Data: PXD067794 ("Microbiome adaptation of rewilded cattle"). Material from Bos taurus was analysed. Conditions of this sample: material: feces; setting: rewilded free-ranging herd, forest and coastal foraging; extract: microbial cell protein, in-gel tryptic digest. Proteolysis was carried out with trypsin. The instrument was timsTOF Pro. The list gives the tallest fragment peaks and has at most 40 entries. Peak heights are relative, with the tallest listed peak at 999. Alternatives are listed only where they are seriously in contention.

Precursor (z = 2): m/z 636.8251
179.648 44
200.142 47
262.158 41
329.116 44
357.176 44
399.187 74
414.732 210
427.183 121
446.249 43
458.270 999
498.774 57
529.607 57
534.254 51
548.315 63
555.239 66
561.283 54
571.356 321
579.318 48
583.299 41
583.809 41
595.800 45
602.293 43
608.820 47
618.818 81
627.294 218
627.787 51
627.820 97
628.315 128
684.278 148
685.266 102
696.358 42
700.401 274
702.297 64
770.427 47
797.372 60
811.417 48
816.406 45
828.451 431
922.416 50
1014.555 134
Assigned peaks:
y4	458.270
y5 +I	571.356
y6 +E	700.401
y7 +Q	828.451
y7++	414.732
y9 +SV	1014.555
b6	702.297
y7-NH3	811.417
y9-H2O++	498.774
b4-H2O	427.183
b5-H2O	555.239
b6-H2O	684.278
b6-NH3	685.266
b7-H2O	797.372
precursor-H2O++	627.820
precursor-NH3++	628.315
internal VQE	357.176
Peptide call: EQ[+0.9840]SVQEIPVSR (confidence 98%)
Theoretical neutral mass: 1271.6357 Da
Precursor mass error: -0.1 ppm
Explained intensity: 72%
Backbone bonds with an ion: 5 of 10
From protein: Plasminogen (PLG, P06868)
Residues: 648-658
Protein's organism: Bos taurus